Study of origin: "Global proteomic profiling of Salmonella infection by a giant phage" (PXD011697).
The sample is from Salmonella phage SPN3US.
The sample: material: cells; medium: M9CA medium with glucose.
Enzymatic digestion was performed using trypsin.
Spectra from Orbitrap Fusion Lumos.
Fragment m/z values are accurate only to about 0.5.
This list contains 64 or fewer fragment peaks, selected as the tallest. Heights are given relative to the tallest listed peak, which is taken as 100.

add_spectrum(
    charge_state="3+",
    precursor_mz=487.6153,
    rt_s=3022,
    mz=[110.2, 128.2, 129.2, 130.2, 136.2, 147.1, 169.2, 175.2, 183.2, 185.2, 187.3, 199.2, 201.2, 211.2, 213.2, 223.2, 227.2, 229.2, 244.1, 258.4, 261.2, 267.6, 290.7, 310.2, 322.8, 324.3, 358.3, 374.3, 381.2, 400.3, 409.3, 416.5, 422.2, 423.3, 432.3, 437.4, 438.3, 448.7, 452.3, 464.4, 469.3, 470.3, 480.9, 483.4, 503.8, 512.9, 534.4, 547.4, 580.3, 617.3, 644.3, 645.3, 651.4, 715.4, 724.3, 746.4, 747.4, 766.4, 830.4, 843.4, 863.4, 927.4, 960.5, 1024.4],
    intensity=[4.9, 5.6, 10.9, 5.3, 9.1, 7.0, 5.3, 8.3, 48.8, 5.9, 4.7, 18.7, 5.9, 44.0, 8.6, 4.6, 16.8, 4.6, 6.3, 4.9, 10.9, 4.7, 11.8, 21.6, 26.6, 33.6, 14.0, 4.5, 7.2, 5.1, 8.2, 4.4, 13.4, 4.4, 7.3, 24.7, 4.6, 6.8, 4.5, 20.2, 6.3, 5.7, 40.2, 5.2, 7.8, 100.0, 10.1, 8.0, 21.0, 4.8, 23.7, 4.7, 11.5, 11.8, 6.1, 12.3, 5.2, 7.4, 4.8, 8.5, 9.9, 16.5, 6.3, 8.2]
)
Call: PLILPPDAPM(+15.99)RPK, probability 99%
Modified residues: oxidation on M10; Formula: C67H113N17O17S; Theoretical neutral mass: 1459.8221 Da; Precursor error: +1.3 ppm; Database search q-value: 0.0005; Measured neutral mass: 1459.824 Da; Order taken from the database: P1-L2, M10-R11
Matched peaks: 147.1 (y1); 244.1 (y2); 547.4 (y4); 644.3 (y5); 322.8 (y5^2+); 715.4 (y6); 358.3 (y6^2+); 830.4 (y7); 927.4 (y8); 464.4 (y8^2+); 310.2 (y8^3+); 1024.4 (y9); 512.9 (y9^2+); 211.2 (b2); 324.3 (b3); 437.4 (b4); 534.4 (b5); 746.4 (b7); 227.2 (y2-NH3); 503.8 (y9-H2O^2+); 183.2 (a2); 409.3 (b8^2+ or a4); 438.3 (b4 iso1); 645.3 (y5 iso1); 747.4 (b7 iso1)